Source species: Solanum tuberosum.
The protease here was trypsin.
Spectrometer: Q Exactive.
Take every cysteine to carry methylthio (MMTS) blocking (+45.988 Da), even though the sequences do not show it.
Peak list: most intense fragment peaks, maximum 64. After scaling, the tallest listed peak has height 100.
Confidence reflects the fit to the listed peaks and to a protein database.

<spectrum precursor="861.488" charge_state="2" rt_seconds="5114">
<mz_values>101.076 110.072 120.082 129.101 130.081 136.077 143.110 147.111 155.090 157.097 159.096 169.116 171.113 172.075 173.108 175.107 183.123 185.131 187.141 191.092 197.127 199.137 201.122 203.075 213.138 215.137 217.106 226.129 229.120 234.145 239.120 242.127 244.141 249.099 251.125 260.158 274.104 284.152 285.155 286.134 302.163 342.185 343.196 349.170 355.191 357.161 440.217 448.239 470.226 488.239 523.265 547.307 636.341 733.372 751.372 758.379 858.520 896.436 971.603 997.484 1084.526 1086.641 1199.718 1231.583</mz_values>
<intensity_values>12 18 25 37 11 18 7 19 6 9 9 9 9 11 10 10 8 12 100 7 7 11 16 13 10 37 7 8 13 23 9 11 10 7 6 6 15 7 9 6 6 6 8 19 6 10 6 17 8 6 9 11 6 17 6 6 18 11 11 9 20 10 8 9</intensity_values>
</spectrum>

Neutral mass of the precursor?
1720.961 Da, i.e. (m/z − 1.00728) × 2.

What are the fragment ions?
147.111  y1 +K
858.520  y7
971.603  y8 +L
1086.641  y9 +D
1199.718  y10 +I
172.075  b2 +NG
285.155  b3 +I
523.265  b5 +TH
636.341  b6 +I
751.372  b7 +D
129.101  y1-H2O
733.372  b7-H2O
110.072  imm. H
120.082  imm. F

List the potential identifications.
NGITHIDLPITFRPK, very strong, 99%
Apparently also in the isolation window: TLSDAFSTYGEVVDSK, charge 2, m/z 859.91; its peaks: b2 215.137, y2 234.145, y3 349.170, y4 448.239, y5 547.307, y8 896.436, y9 997.484, y11 1231.583